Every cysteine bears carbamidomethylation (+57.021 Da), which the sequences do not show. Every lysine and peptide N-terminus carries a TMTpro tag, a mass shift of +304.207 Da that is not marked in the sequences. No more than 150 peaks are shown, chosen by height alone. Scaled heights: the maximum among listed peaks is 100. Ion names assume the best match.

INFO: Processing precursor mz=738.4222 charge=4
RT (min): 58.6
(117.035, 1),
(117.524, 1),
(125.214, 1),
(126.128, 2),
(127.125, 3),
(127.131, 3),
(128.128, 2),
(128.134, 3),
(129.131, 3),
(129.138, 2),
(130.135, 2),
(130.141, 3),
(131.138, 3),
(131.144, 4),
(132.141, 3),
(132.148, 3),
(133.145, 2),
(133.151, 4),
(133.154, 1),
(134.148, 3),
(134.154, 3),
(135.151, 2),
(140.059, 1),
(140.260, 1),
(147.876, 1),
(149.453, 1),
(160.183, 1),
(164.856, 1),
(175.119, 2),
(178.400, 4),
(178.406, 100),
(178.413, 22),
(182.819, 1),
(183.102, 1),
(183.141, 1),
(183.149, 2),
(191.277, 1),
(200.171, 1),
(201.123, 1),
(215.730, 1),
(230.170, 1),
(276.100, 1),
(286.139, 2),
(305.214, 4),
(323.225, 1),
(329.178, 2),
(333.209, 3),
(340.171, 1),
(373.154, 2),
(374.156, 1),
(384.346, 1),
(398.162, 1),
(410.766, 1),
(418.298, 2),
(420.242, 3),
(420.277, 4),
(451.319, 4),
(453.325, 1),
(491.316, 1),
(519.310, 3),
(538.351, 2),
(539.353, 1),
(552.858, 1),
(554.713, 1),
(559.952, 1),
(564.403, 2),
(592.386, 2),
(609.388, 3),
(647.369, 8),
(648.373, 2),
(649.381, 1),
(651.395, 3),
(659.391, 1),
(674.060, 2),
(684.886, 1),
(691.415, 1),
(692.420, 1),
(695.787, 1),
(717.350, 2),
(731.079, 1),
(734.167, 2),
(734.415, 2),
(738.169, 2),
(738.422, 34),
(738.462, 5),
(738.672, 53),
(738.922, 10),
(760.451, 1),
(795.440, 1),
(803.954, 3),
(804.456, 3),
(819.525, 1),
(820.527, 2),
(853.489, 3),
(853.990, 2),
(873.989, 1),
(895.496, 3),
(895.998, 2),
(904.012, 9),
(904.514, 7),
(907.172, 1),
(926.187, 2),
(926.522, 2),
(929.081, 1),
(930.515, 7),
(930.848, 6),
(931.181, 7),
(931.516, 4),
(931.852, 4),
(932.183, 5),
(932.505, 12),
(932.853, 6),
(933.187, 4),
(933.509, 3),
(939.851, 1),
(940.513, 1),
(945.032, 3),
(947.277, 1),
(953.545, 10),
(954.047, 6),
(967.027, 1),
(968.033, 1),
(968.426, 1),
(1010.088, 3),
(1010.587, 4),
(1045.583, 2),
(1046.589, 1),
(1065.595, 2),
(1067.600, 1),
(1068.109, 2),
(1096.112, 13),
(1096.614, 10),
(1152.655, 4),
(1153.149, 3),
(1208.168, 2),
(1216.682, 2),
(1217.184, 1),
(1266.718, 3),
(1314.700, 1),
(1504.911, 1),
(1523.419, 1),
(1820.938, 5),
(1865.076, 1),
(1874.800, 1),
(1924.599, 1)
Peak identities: {"175.12": "y1", "552.86": "y7++", "803.95": "y11++", "853.49": "y12++", "904.01": "y13++", "953.55": "y14++", "1010.09": "y15++", "1067.60": "y16++", "1096.11": "y17++", "731.08": "y17+++", "1152.66": "y18++", "1216.68": "y19++", "420.24": "b1", "519.31": "b2", "647.37": "b3", "760.45": "b4", "932.51": "b6", "1045.58": "b7", "926.19": "b20+++", "795.44": "y11-NH3++", "895.50": "y13-NH3++", "945.03": "y14-NH3++", "1208.17": "y19-NH3++", "491.32": "a2", "734.17": "precursor-NH3++++", "738.42": "precursor++++", "286.14": "int IGD", "305.21": "whole tag", "126.13": "reporter ion", "127.13": "reporter ion", "127.13": "reporter ion", "128.13": "reporter ion", "128.13": "reporter ion", "129.13": "reporter ion", "129.14": "reporter ion", "130.14": "reporter ion", "130.14": "reporter ion", "131.14": "reporter ion", "131.14": "reporter ion", "132.14": "reporter ion", "132.15": "reporter ion", "133.15": "reporter ion", "133.15": "reporter ion", "133.15": "reporter ion", "134.15": "reporter ion", "134.15": "reporter ion", "135.15": "reporter ion", "648.37": "b3 13C", "649.38": "b3 13C2", "734.42": "precursor-NH3++++ 13C", "738.67": "precursor++++ 13C", "738.92": "precursor++++ 13C2", "804.46": "y11++ 13C", "853.99": "y12++ 13C", "896.00": "y13-NH3++ 13C", "904.51": "y13++ 13C", "926.52": "b20+++ 13C", "933.51": "b6 13C", "954.05": "y14++ 13C", "1010.59": "y15++ 13C", "1046.59": "b7 13C", "1068.11": "y16++ 13C", "1096.61": "y17++ 13C", "1153.15": "y18++ 13C", "1217.18": "y19++ 13C"}
Assignment: DVQIGDIVTVGECRPLSKTVR
Chance of being right: 99%
Backbone bonds with an ion: 12 of 20
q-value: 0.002
From protein: Small ribosomal subunit protein uS17 (RPS11, P62280)
Order taken from the database: G11-R14, P15-V20

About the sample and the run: Species: Homo sapiens. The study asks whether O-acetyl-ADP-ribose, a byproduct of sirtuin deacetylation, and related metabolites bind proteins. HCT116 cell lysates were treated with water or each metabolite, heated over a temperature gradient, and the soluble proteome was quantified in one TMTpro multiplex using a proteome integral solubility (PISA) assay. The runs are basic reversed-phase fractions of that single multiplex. Recorded for this sample: strain: HCT116; material: cell lysate; extract: soluble fraction after 48-58 °C heat gradient; multiplexed treatments: water control, O-acetyl-ADP-ribose, ADP-ribose, nicotinamide, NAD, AMP (1 mM each). Digestion enzyme: trypsin. MS/MS on Orbitrap Fusion Lumos, fragmentation by HCD.